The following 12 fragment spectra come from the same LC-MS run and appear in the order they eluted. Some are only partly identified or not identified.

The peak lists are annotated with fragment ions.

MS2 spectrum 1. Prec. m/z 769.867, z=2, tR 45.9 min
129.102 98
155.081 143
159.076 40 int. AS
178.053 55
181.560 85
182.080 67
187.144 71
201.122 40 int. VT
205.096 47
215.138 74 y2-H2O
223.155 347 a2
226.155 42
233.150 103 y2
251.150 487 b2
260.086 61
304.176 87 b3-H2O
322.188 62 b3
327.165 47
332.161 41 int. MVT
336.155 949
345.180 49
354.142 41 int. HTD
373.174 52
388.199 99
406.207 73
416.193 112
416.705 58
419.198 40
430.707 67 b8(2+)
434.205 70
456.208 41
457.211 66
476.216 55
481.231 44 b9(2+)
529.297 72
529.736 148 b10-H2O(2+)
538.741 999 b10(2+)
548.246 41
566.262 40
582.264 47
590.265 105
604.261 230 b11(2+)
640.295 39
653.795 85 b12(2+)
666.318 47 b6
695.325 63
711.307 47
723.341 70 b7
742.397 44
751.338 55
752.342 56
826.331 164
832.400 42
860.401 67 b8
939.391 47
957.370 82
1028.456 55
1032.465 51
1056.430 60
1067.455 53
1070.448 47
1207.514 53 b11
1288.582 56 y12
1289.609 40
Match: HLASQEGHTDMVTL
Probability correct: 99%
Also possible: nothing close
Matched intensity: 47%

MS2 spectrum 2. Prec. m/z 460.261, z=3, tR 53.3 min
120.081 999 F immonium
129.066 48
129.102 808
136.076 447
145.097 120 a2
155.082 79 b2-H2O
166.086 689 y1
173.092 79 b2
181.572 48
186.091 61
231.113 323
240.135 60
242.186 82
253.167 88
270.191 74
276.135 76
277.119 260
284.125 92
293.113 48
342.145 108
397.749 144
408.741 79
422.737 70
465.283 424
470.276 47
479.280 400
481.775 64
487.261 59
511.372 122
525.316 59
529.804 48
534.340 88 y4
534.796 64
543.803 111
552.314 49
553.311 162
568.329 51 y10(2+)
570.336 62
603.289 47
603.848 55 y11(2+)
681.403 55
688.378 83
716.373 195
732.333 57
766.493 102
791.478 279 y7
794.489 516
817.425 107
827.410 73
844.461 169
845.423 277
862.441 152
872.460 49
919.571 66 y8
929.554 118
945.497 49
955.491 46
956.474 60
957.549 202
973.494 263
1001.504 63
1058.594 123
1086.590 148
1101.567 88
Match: ATASEKGTVIRVF
Probability correct: 99%
Also possible: nothing close
Matched intensity: 25%

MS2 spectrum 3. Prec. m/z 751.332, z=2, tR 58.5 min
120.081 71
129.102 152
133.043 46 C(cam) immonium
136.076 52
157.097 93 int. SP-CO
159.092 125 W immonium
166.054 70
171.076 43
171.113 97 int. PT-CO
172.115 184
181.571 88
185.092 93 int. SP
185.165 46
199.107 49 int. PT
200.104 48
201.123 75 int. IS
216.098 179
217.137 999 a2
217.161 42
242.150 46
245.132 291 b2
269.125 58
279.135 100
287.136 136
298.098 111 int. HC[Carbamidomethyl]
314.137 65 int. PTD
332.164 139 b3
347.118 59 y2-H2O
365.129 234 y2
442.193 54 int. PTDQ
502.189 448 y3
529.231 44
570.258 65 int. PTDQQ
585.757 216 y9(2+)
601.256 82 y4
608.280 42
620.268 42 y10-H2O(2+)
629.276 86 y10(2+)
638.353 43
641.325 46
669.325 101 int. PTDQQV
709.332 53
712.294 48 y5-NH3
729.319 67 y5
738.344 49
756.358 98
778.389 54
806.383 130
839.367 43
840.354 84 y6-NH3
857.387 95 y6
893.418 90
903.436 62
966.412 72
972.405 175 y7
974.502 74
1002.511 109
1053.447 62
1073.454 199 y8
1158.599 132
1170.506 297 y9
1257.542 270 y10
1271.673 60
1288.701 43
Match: MISPTDQQVHC[Carbamidomethyl]W
Probability correct: 99%
Also possible: nothing close
Matched intensity: 65%

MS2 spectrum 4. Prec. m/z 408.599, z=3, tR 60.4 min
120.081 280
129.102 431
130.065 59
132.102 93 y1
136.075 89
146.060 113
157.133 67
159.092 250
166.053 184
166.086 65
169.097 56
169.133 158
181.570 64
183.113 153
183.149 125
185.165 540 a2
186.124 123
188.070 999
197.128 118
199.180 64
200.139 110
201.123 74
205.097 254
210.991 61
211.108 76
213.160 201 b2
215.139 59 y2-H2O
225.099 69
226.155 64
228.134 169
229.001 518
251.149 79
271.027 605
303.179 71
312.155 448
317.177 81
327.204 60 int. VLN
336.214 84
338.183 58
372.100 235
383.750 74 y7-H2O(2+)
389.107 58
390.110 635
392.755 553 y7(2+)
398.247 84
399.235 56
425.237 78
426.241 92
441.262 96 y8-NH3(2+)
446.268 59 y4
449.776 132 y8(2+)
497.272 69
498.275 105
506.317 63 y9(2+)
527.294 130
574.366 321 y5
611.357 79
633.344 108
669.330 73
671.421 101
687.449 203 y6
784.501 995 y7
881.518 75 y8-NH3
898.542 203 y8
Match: LVLNPIKRGTL
Probability correct: 99%
Also possible: nothing close
Matched intensity: 31%

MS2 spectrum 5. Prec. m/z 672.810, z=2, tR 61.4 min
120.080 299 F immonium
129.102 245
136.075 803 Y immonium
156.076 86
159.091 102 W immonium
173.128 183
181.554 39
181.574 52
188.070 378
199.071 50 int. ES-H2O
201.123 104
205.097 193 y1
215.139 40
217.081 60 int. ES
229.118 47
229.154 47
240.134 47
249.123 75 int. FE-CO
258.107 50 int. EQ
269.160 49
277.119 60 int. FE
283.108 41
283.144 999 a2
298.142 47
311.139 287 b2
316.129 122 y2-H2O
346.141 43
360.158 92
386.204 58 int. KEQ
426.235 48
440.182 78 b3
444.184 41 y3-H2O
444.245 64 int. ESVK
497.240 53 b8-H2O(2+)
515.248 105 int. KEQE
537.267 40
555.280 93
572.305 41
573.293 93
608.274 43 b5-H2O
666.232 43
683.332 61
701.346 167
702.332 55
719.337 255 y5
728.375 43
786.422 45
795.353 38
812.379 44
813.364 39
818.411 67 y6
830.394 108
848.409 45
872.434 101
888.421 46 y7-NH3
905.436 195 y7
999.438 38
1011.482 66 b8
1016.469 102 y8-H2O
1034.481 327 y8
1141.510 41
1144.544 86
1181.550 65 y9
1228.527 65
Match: YFESVKEQEW
Probability correct: 99%
Also possible: nothing close
Matched intensity: 62%

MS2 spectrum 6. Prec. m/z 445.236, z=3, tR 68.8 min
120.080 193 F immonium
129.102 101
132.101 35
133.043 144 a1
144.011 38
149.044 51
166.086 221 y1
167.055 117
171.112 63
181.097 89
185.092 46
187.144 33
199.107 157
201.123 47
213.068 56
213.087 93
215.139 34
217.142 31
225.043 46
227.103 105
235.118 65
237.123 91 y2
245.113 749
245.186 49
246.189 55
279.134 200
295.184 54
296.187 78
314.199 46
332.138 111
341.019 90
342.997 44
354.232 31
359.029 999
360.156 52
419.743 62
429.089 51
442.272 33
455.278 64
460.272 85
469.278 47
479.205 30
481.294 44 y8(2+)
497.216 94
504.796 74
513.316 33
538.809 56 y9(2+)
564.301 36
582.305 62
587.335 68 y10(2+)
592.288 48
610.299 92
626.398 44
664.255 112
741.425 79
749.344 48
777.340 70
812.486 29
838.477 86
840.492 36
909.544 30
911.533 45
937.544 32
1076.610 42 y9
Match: C[Carbamidomethyl]PDLLRDKVAF
Probability correct: 90%
Also possible: nothing close
Matched intensity: 14%

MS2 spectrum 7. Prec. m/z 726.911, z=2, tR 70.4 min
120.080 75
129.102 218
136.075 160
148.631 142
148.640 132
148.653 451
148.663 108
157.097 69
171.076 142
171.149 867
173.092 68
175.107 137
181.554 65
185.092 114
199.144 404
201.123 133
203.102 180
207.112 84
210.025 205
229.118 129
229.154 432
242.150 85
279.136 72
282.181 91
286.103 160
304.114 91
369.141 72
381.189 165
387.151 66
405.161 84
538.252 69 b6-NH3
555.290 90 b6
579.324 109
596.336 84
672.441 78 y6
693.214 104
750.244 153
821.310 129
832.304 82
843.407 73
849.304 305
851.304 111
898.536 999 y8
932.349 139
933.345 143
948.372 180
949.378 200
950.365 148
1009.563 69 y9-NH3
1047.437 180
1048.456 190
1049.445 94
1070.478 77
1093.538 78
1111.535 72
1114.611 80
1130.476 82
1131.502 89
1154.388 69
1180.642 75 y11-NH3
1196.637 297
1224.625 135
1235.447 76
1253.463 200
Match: AALGNQPEATRVLL
Probability correct: 60%
Also possible: nothing close

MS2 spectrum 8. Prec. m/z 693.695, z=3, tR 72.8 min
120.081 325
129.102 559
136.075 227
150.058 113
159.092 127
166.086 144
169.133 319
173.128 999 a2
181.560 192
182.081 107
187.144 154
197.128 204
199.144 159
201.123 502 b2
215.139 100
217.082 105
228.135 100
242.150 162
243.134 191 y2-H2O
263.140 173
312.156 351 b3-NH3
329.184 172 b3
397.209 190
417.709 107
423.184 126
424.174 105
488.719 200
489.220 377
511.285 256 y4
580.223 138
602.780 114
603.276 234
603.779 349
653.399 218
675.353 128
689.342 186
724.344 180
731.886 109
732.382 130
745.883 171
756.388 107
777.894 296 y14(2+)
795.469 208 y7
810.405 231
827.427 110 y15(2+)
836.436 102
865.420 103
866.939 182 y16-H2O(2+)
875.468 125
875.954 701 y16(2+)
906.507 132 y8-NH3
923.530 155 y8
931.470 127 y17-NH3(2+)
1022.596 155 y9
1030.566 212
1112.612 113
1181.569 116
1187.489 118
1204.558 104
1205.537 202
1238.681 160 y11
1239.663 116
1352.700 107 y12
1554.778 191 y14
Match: SLQPVDSNSEVQGKVHLEL
Probability correct: 99%
Also possible: nothing close
Matched intensity: 38%

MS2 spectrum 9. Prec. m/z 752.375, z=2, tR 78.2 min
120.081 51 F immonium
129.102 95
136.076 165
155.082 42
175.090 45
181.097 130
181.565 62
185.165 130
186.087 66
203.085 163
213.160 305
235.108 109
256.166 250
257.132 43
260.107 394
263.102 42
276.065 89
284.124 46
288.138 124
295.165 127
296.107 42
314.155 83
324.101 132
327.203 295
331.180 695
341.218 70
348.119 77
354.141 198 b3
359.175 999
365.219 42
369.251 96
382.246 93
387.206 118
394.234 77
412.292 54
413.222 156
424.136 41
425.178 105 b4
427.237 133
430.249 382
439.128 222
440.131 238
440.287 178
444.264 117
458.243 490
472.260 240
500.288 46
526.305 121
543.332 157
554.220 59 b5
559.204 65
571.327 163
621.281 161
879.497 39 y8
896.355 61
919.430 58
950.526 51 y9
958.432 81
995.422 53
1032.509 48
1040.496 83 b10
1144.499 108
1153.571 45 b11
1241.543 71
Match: [Gln->pyro-Glu]-QNQAEASSKIIGQF
Probability correct: 90%
Also possible: nothing close
Matched intensity: 7%
Probable second peptide in the scan: ATRC[Carbamidomethyl]DEYVTQLDEMQRQL/3 at m/z 752.68, with b7 (896.355); y7 (919.430); b8 (995.422); y8 (1032.509)

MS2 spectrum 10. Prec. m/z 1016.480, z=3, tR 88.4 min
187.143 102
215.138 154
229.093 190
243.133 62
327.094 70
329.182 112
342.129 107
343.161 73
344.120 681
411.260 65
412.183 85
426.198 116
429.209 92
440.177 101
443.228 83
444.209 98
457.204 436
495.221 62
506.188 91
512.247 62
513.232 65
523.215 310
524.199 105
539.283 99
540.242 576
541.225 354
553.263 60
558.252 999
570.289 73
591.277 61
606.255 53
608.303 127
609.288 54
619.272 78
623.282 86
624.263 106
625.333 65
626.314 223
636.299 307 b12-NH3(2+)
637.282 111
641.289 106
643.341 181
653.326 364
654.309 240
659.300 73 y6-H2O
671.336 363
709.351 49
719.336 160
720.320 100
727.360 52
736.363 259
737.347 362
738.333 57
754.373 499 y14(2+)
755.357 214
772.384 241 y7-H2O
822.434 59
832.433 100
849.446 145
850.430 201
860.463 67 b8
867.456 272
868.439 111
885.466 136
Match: SRTAFPSLPDTDDHKTDNTGTLPEDVAF
Probability correct: 60%
Also possible: nothing close

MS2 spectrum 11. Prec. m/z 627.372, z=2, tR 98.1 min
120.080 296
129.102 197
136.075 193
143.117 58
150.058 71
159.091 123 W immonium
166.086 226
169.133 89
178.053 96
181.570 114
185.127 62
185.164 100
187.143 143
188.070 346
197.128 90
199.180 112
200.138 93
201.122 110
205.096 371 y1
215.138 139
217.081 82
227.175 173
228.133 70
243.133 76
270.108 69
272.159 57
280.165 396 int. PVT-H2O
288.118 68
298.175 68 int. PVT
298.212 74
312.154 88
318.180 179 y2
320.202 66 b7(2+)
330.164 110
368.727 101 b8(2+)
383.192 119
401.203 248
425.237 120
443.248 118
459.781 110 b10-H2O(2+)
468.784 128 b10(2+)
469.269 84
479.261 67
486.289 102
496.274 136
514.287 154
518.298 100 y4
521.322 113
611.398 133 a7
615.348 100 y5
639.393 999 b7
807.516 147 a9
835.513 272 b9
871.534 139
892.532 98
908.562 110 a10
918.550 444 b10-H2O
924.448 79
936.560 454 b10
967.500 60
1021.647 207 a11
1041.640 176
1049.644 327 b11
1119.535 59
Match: RVAIAGAPVTLW
Probability correct: 90%
Also possible: nothing close
Matched intensity: 48%

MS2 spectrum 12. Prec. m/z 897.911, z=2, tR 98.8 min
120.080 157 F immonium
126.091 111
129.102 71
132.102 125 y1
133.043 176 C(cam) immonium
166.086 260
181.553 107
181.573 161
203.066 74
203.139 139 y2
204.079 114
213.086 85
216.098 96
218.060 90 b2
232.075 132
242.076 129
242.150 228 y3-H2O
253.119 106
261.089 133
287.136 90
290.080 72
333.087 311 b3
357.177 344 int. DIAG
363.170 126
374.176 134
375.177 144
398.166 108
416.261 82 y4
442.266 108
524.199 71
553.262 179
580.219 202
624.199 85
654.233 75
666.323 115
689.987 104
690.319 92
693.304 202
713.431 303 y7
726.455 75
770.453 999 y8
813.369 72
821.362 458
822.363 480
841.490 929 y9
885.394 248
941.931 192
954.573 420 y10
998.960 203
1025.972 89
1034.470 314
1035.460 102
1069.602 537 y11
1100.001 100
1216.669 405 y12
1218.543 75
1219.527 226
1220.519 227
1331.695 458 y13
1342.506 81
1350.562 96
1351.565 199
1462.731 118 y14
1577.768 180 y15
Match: GC[Carbamidomethyl]DMDFDIAGPSIRGAL
Probability correct: 99%
Also possible: nothing close
Matched intensity: 47%

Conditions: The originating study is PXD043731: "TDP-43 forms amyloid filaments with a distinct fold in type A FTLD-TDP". The sample originates from Homo sapiens. Proteins were digested with chymotrypsin. The mass spectrometer used was Orbitrap Eclipse, with HCD as the fragmentation method.